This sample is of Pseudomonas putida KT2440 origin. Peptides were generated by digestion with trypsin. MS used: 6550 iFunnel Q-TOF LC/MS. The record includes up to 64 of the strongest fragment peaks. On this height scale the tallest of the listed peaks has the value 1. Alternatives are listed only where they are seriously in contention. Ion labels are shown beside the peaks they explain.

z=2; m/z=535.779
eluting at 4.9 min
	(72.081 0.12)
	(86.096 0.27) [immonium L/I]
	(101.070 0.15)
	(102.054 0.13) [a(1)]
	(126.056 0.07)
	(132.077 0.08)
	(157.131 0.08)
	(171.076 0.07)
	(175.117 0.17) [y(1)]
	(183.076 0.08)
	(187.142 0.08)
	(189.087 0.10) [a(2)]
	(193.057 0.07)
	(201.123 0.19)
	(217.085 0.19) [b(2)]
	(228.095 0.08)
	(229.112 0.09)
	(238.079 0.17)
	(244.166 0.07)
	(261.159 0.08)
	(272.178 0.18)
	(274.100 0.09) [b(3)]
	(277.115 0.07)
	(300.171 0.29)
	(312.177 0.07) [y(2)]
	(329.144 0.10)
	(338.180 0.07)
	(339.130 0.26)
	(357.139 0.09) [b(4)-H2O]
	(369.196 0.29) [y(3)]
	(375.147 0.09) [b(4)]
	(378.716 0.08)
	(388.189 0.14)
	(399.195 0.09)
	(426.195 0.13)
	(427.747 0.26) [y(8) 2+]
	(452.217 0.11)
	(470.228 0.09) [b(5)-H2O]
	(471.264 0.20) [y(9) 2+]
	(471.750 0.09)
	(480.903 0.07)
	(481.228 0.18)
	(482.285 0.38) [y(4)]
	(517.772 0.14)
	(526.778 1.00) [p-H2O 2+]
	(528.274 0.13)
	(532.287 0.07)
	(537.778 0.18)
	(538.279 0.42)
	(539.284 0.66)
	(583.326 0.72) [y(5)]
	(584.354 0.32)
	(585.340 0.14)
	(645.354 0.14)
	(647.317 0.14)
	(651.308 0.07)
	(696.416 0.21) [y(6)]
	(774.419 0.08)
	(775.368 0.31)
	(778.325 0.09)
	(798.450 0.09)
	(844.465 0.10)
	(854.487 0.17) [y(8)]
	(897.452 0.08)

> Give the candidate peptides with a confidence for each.
1. ESGTITLGHR (99%)

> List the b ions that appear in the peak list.
b2, b3 and b4.

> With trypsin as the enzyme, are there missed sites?
Zero.

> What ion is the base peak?
m/z 526.778 corresponds to p-H2O 2+, i.e. the whole peptide after loss of water.